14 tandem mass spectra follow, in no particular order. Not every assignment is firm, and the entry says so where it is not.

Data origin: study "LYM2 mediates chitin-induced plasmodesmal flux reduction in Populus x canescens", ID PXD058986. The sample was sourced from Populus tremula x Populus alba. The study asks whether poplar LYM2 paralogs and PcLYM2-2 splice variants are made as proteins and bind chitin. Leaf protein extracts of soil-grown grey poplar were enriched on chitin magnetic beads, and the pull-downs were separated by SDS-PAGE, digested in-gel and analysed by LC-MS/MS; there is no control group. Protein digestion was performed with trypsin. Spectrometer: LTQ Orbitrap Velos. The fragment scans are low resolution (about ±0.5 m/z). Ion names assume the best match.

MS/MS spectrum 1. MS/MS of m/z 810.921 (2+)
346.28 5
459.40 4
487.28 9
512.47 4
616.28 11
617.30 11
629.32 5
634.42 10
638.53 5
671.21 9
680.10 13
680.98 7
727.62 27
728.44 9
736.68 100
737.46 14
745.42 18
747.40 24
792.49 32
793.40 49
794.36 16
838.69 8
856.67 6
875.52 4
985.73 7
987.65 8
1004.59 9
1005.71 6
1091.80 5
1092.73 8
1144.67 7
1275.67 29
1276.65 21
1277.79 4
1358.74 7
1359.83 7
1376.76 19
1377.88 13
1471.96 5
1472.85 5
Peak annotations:
y3 346.28
y4 459.40
y9 987.65
b4 487.28
b5 634.42
b6 747.40
b7 875.52
b8 1004.59
b11 1275.67
b12 1376.76
y5-18 512.47
y8-18 856.67
b5-18 616.28
b10-18 1144.67
b12-18 1358.74
b5-17 or y6 617.30
b8 isotope 1005.71
b11 isotope 1276.65
b12 isotope 1377.88
Sequences that fit: {"(fo)-ELDTFLQESALTLI": 0.85}
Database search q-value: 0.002
Observed mass: 1619.827 Da
Residues whose order the peaks leave open: E1-T4, S9-A10

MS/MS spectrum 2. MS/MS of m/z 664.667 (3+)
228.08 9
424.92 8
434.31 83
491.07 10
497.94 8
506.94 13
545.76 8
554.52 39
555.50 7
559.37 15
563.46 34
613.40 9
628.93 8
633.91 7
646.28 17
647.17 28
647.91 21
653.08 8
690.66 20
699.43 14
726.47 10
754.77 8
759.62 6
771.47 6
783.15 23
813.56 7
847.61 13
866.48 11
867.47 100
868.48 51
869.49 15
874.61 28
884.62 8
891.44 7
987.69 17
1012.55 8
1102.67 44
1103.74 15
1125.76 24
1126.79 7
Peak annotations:
y6 699.43
y8 867.47
y9(2+) 491.07
y12(2+) 633.91
y13(2+) 690.66
y15(2+) 783.15
b6 613.40
b7 726.47
b8 813.56
b9 884.62
b10 1012.55
b10(2+) 506.94
b11 1125.76
b11(2+) 563.46
b9-18 866.48
b10-18(2+) 497.94
b11-18(2+) 554.52
y8 isotope 868.48
b11 isotope 1126.79
Sequences that fit: {"(fo)-LASQNALSAQLPAFC(cam)SSAK": 0.25, "LAS(fo)QNALSAQLPAFC(cam)SSAK": 0.10}
The peaks do not settle the modification site.
Observed mass: 1990.979 Da

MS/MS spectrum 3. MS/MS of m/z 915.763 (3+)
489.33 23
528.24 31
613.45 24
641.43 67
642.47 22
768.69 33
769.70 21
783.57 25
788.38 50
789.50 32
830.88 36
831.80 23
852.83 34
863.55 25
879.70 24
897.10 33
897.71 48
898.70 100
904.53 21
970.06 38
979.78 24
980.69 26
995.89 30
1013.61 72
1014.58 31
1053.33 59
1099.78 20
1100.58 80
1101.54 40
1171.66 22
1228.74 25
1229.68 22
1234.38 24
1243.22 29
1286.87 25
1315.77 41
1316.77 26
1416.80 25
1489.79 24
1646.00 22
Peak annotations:
y4 489.33
y6 783.57
y7 898.70
y8 1013.61
y9 1100.58
y10 1171.66
y11 1228.74
y18(2+) 979.78
y19(2+) 1053.33
b5 528.24
b6 641.43
b12 1315.77
b13 1416.80
b16 1646.00
a6 613.45
b7 or b15(2+) 788.38
b6 isotope 642.47
y8 isotope 1014.58
y9 isotope 1101.54
y11 isotope 1229.68
b12 isotope 1316.77
Sequences that fit: {"VAEEVIFGQENVTTGASN(deam)DFM(ox)QVSR": 0.95}
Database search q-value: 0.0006
Observed mass: 2744.267 Da
Residues whose order the peaks leave open: V1-V5, G8-V12, F20-M21, Q22-R25

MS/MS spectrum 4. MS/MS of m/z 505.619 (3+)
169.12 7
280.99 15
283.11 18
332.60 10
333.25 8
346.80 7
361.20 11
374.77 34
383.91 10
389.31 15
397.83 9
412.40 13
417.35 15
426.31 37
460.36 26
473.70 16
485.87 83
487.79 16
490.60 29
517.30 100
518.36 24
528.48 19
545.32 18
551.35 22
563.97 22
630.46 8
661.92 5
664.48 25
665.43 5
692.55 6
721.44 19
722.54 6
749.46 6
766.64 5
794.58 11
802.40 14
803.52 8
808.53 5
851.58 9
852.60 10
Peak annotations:
y3 389.31
y4 460.36
y5 517.30
y6 664.48
y7 721.44
y7(2+) 361.20
y12(2+) 630.46
b5 551.35
b7 794.58
b7(2+) 397.83
b8 851.58
b8(2+) 426.31
b10(2+) 528.48
b11(2+) 563.97
b13-18(2+) 661.92
y5 isotope 518.36
y6 isotope 665.43
y7 isotope 722.54
Sequences that fit: {"VRPVVS(fo)QGFGATIR": 0.70, "(fo)-VRPVVSQGFGATIR": 0.15}
The peaks do not settle the modification site.
Observed mass: 1513.835 Da

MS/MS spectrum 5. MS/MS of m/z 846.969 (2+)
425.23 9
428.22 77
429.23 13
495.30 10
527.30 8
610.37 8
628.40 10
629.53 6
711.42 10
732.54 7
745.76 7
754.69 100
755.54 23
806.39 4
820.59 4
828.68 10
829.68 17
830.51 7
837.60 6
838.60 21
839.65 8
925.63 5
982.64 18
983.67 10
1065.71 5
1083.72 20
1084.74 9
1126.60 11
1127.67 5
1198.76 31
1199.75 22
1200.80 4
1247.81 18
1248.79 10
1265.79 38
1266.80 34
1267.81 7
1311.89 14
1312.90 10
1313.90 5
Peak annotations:
y4 428.22
y5 527.30
y6 628.40
y8 838.60
y9 925.63
y10 982.64
y11 1083.72
y12 1198.76
y13 1311.89
y15(2+) 754.69
b5 495.30
b7 711.42
b13 1265.79
y8-18 820.59
b9-18 837.60
b13-18 1247.81
y4 isotope 429.23
y8 isotope 839.65
y10 isotope 983.67
y11 isotope 1084.74
y12 isotope 1199.75
b13 isotope 1266.80
y13 isotope 1312.90
Sequences that fit: {"GQPVLN(deam)TGSPITVPVGR": 0.99}
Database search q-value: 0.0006
Observed mass: 1691.923 Da
Residues whose order the peaks leave open: G1-Q2, P3-V4, P10-I11, P14-R17

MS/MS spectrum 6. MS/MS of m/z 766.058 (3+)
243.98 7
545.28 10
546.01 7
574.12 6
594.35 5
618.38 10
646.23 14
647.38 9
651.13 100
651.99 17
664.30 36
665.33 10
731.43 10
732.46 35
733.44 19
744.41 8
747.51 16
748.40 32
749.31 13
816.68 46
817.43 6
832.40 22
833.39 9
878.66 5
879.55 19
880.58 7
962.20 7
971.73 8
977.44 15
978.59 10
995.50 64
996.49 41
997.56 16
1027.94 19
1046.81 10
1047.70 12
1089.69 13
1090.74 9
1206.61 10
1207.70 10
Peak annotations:
y6 618.38
y7 732.46
y8 879.55
y10 1089.69
y10(2+) 545.28
y11(2+) 574.12
y13(2+) 651.13
y16(2+) 816.68
b7 664.30
b9 832.40
b10 995.50
b13 1206.61
b21(2+) 1046.81
b8-17 744.41
b10-18 977.44
b7 isotope 665.33
b9 isotope 833.39
y8 isotope 880.58
b10-18 isotope 978.59
b10 isotope 996.49
y10 isotope 1090.74
Sequences that fit: {"YLGGSGEPAYPGGPLFNPLGFGK via the M+1 peak": 0.90}
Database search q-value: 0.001
Observed mass: 2295.152 Da (M+1 peak)
Residues whose order the peaks leave open: Y1-E7, P8-A9, P11-G12, P14-L15, P18-F21, G22-K23

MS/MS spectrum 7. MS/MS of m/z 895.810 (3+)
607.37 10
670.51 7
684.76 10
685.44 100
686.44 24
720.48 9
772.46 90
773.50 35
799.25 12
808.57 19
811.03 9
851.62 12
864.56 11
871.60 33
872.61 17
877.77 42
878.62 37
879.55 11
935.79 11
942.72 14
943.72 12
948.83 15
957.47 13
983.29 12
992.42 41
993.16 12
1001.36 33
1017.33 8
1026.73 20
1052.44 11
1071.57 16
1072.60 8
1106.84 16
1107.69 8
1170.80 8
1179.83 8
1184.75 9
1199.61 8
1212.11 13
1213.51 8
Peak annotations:
y6 685.44
y7 772.46
y8 871.60
y10 1071.57
y18(2+) 935.79
b18(2+) 957.47
b19(2+) 1001.36
b23(2+) 1199.61
b15-18(2+) 799.25
b22(2+) or y11 1170.80
y6 isotope 686.44
y7 isotope 773.50
y10 isotope 1072.60
Sequences that fit: {"VNKVDLFEN(deam)GTIAIVEAVSPELGNR": 0.55, "VN(deam)KVDLFENGTIAIVEAVSPELGNR": 0.20}
The peaks do not settle the modification site.
Observed mass: 2684.408 Da

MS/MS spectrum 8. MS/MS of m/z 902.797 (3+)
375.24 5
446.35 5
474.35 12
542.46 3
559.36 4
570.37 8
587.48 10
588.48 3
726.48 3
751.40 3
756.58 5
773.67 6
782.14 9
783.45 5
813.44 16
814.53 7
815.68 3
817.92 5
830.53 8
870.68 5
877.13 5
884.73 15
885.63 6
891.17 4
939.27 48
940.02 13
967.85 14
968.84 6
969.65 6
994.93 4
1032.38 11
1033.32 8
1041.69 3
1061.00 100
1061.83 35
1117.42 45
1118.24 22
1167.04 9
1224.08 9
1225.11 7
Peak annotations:
y9 969.65
y15(2+) 783.45
y18(2+) 939.27
y19(2+) 1032.38
y20(2+) 1061.00
y21(2+) 1117.42
y22(2+) 1167.04
y23(2+) 1224.08
b3 375.24
b4 474.35
b5 587.48
b7 830.53
b5-17 570.37
b7-17 813.44
a4 446.35
b5 isotope 588.48
b7-17 isotope 814.53
Sequences that fit: {"IFNVLGE(cam)PVDDLGPVDTGTTSPIHR": 0.35}
Observed mass: 2705.369 Da

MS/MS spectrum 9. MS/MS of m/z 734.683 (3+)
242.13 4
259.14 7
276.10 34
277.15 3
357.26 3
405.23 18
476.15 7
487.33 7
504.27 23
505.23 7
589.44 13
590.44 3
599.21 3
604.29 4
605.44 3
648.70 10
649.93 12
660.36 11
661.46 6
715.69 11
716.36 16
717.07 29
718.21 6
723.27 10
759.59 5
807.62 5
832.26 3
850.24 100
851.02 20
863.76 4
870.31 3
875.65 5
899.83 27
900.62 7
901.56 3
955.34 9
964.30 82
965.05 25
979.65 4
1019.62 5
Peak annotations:
y6 589.44
y7 660.36
y17(2+) 850.24
y18(2+) 899.83
y19(2+) 964.30
b2 276.10
b3 405.23
b4 504.27
b15(2+) 807.62
y15-18(2+) 717.07
b2-17 259.14
b4-17 487.33
b4 isotope 505.23
y6 isotope 590.44
Sequences that fit: {"FQEVPETGVTFADVAGADQAK plus a sodium ion in place of a proton (+21.982 Da), site not determined": 0.40}
Observed mass: 2201.027 Da

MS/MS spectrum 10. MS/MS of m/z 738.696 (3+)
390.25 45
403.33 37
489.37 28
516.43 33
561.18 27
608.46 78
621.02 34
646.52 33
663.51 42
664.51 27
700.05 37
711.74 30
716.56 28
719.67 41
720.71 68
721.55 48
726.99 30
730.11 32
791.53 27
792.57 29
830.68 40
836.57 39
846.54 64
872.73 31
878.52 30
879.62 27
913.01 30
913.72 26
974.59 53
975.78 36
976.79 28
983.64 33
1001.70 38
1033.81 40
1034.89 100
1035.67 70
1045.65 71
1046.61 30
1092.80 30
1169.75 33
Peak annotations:
y4 390.25
y6 608.46
y8 836.57
y9 983.64
y11 1169.75
y12(2+) 621.02
b7 846.54
b8 974.59
b9 1045.65
b16(2+) 913.01
b19(2+) 1034.89
b8 isotope 975.78
b9 isotope 1046.61
Sequences that fit: {"(cam)-VYGLNEIQAGEM(ox)VEFASGVK": 0.25, "VYGLNE(cam)IQAGEM(ox)VEFASGVK": 0.10}
The peaks do not settle the modification site.
Observed mass: 2213.066 Da

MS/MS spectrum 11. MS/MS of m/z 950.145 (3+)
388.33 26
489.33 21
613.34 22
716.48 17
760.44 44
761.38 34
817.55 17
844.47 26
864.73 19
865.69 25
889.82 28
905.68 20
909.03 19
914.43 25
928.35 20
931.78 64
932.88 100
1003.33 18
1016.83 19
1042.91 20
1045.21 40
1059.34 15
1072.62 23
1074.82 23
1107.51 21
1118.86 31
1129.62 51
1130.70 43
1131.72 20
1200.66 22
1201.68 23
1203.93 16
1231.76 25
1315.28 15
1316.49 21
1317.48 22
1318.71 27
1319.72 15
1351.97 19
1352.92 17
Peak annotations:
y4 388.33
y5 489.33
y7 716.48
y8 844.47
y10 1072.62
y11 1129.62
y12 1200.66
y20(2+) 1016.83
y21(2+) 1045.21
y22(2+) 1118.86
b6 613.34
b7 760.44
b8 817.55
b12 1318.71
b20(2+) 1003.33
b26(2+) 1316.49
b27(2+) 1351.97
y11 isotope 1130.70
b12 isotope 1319.72
Sequences that fit: {"AAEEVIFGESE(cam)VTTGAAGDLQQVTGLAK": 0.20, "AAEEVIFGE(cam)SEVTTGAAGDLQQVTGLAK": 0.15}
The peaks do not settle the modification site.
Observed mass: 2847.413 Da

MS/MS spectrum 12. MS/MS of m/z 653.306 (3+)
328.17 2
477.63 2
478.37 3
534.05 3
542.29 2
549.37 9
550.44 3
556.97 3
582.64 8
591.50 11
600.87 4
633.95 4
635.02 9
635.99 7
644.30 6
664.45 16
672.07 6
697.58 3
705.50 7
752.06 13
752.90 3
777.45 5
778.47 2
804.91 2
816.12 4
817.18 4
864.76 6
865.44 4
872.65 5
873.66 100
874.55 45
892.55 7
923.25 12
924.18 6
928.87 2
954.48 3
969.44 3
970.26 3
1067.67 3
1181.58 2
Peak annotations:
y4 478.37
y5 549.37
y6 664.45
y7 777.45
y13(2+) 672.07
y14(2+) 752.06
y15(2+) 816.12
y16(2+) 873.66
y17(2+) 923.25
b3 328.17
b11 1181.58
b11(2+) 591.50
b13(2+) 705.50
b17(2+) 892.55
b11-18(2+) 582.64
y5 isotope 550.44
y7 isotope 778.47
Sequences that fit: {"IVDQC(cam)SNGGLDLDAGVFR with a sodium ion in place of a proton (+21.982 Da) (unlocalised)": 0.90}
Observed mass: 1956.896 Da

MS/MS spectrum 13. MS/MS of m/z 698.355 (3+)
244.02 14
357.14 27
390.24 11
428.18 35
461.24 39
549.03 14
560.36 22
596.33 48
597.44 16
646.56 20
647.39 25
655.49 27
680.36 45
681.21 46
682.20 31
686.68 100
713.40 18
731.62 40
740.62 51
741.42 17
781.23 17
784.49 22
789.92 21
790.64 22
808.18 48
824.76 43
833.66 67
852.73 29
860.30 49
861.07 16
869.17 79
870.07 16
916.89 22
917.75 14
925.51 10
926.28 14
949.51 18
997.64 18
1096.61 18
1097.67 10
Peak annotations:
y3 390.24
y4 461.24
y5 560.36
y6 647.39
y9 949.51
y10 1096.61
y10(2+) 549.03
y12(2+) 655.49
y14(2+) 740.62
y15(2+) 789.92
y16(2+) 833.66
y17(2+) 869.17
y18(2+) 925.51
b2 244.02
b3 357.14
b4 428.18
b7 713.40
b8 784.49
b10 997.64
b17(2+) 852.73
y12-18(2+) 646.56
b6-18 596.33
b16-18(2+) 808.18
b6-18 isotope 597.44
y10 isotope 1097.67
Sequences that fit: {"(fo)-SQIASVVANVFSNTSVAENK": 0.55, "S(fo)QIASVVANVFSNTSVAENK": 0.35}
The peaks do not settle the modification site.
Observed mass: 2092.043 Da

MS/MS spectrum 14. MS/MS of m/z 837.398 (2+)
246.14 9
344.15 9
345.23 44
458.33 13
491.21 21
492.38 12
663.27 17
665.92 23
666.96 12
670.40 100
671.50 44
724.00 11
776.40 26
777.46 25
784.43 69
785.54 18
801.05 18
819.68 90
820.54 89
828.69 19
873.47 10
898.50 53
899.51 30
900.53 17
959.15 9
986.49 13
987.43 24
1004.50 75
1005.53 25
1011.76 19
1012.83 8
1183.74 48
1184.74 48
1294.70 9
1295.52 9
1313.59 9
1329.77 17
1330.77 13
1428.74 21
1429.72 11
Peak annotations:
y2 246.14
y3 345.23
y4 458.33
y6 670.40
y7 784.43
y8 898.50
y9 1011.76
y11 1183.74
y12 1330.77
y12(2+) 665.92
b3 344.15
b4 491.21
b6 663.27
b7 776.40
b9 1004.50
b12 1329.77
b13 1428.74
b8-17 873.47
b9-18 986.49
b9-17 987.43
precursor-18(2+) 828.69
y6 isotope 671.50
y7 isotope 785.54
y8 isotope 899.51
b9 isotope 1005.53
y9 isotope 1012.83
b13 isotope 1429.72
Sequences that fit: {"(fo)-SNNFDGLNNPDIVAR": 0.80, "S(fo)NNFDGLNNPDIVAR": 0.10}
The peaks do not settle the modification site.
Observed mass: 1672.781 Da